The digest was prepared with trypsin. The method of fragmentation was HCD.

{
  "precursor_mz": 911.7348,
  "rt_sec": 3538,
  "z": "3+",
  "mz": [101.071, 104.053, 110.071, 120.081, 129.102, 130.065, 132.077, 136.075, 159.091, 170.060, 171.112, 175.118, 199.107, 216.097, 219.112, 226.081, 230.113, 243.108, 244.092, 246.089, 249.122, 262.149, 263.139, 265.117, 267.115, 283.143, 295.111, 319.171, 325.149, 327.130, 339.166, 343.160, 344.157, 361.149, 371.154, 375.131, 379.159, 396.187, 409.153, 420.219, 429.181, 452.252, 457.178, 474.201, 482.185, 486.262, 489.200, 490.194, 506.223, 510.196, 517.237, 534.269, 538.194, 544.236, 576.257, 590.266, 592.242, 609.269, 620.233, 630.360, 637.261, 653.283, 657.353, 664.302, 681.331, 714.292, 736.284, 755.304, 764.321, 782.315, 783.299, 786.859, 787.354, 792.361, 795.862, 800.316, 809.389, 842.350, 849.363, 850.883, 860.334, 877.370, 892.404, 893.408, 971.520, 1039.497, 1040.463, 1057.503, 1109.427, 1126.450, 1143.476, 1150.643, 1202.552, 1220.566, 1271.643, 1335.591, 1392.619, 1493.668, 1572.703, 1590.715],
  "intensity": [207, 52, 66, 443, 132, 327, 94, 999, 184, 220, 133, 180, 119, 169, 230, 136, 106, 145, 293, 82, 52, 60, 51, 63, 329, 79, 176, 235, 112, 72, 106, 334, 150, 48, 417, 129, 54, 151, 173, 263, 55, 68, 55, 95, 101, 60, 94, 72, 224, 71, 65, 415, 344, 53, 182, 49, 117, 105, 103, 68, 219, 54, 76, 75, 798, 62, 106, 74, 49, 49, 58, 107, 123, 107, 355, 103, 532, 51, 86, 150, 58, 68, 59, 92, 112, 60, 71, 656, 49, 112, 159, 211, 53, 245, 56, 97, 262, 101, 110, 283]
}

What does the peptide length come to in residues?
23 residues long.

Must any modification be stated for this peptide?
No reportable modification.

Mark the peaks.
101.07 (immonium Q), 104.05 (immonium M), 120.08 (immonium F), 136.08 (immonium Y), 171.11 (internal PT-CO), 175.12 (y1+), 199.11 (internal PT), 216.10 (internal TN), 226.08 (internal NE-H2O), 230.11 (internal TQ), 243.11 (internal NQ), 244.09 (internal NE), 246.09 (internal MN), 249.12 (internal FT), 262.15 (y2+), 263.14 (internal VY), 265.12 (internal YT), 267.12 (a2+), 295.11 (b2+), 319.17 (y3+), 325.15 (internal NEV-H2O), 343.16 (internal NEV), 344.16 (internal TNQ), 361.15 (internal YTN-H2O), 371.15 (internal PTGD), 375.13 (internal MNE), 379.16 (internal YTN), 409.15 (b3+), 420.22 (y4+), 474.20 (internal MNEV), 506.22 (internal NEVY), 510.20 (a4+), 517.24 (y5-NH3+), 538.19 (b4+), 609.27 (a5+), 620.23 (b5-NH3+), 637.26 (b5+), 664.30 (y6-NH3+), 681.33 (y6+), 782.32 (b6-H2O+), 783.30 (b6-NH3+), 786.86 (y14-H2O++), 787.35 (y14-NH3++), 792.36 (y7-NH3+), 795.86 (y14++), 809.39 (y7+), 850.88 (y15-H2O++), 893.41 (y8-NH3+), 1039.50 (y9-H2O+), 1057.50 (y9+), 1126.45 (b9-NH3+), 1143.48 (b9+), 1202.55 (y10-H2O+), 1220.57 (y10+), 1335.59 (y11+), 1392.62 (y12+), 1493.67 (y13+), 1572.70 (y14-H2O+), 1590.72 (y14+)

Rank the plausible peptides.
YMNEVYTNQPTGDYFTQFNTGSR - almost certain

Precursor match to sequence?
Theoretical m/z = 911.7344, thus error = +0.5 ppm.

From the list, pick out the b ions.
b2, b3, b4, b5 and b9.

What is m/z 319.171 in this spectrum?
The peak at m/z 319.171 is y3+: the last 3 residues (GSR), charge 1+.

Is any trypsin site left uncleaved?
Missed sites: 0.